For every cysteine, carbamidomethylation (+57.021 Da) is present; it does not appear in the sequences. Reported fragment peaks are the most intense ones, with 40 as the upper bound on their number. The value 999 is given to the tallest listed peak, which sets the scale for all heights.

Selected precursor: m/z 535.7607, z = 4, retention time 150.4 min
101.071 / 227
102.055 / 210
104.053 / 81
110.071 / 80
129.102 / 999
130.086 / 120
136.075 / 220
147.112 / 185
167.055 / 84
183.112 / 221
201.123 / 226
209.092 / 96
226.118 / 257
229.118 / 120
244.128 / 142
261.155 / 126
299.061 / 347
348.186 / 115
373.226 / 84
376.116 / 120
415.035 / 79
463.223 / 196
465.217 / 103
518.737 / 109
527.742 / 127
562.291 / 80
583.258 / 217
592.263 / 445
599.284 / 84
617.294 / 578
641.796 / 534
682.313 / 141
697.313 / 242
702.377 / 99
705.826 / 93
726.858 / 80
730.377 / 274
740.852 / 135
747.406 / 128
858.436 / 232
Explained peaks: 147.112 is y1+; 261.155 is y2+; 348.186 is y3+; 682.313 is y6+; 463.223 is y8++; 527.742 is y9++; 592.263 is y10++; 641.796 is y11++; 705.826 is y12++; 373.226 is b3+; 617.294 is b5+; 730.377 is b6+; 858.436 is b7+; 129.102 is y1-H2O+; 130.086 is y1-NH3+; 244.128 is y2-NH3+; 518.737 is y9-H2O++; 583.258 is y10-H2O++; 697.313 is y12-NH3++; 599.284 is b5-H2O+; 201.123 is internal DL-CO; 229.118 is internal DL; 376.116 is internal MED; 101.071 is imm Q; 102.055 is imm E; 104.053 is imm M; 136.075 is imm Y
Candidate: KLMEDLQVEEDKGNYSNK, 99%
Modifications: none | Theoretical neutral mass: 2139.0154 Da | Matched intensity: 78% | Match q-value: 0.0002 | Protein's organism: Brugia malayi | Residues whose order the peaks leave open: K1-M3, E4-D5, D11-K12, G13-Y15

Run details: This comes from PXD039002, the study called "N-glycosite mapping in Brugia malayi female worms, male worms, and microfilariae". Source species: Brugia malayi. Recorded for this sample: material: whole worms; time: adult male; treatment: PNGase F deglycosylation in 18O water; extract: total tryptic peptides (no enrichment). The enzyme used for digestion was trypsin. Acquisition was done on Q Exactive.